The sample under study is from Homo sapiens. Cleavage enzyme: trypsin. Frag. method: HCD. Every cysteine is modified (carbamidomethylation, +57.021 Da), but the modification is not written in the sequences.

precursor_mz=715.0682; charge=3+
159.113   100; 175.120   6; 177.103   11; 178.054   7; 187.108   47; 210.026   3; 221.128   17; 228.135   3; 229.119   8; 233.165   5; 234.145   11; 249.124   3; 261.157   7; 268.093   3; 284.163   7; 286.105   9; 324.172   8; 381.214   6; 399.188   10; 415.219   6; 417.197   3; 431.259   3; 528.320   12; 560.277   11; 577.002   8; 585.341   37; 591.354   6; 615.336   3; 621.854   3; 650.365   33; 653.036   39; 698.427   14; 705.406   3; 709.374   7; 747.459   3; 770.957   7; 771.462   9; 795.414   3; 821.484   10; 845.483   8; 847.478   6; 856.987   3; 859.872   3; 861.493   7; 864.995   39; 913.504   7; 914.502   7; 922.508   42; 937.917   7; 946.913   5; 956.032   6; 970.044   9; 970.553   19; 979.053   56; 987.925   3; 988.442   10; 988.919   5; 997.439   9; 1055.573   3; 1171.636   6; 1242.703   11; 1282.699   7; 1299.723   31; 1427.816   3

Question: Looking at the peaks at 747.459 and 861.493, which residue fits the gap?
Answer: Between the peaks lies a gap of 114.034, matching asparagine (N), for which the residue mass is 114.043.

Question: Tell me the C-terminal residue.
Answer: K, that is, lysine.

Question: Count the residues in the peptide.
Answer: Length: 20 residues.

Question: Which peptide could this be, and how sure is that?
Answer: SVLDSTLKGPGNLNRPIFSK
Confidence: very high

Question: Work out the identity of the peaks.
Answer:
a2: 159.113
b2: 187.108
internal NL: 228.135
internal LD: 229.119
y2: 234.145
y3: 381.214
b4: 415.219
internal LDST: 417.197
y7++: 431.259
y5: 591.354
y11++: 621.854
y12++: 650.365
y18+++: 653.036
y13-H2O++: 705.406
y6: 747.459
y14++: 770.957
y14++ isotope: 771.462
y15++: 821.484
y7: 861.493
y16++: 864.995
y17-H2O++: 913.504
y17++: 922.508
y18-H2O++: 970.044
y18-H2O++ isotope: 970.553
y18++: 979.053
b11: 1055.573
y11: 1242.703
b13: 1282.699
y12: 1299.723
y13: 1427.816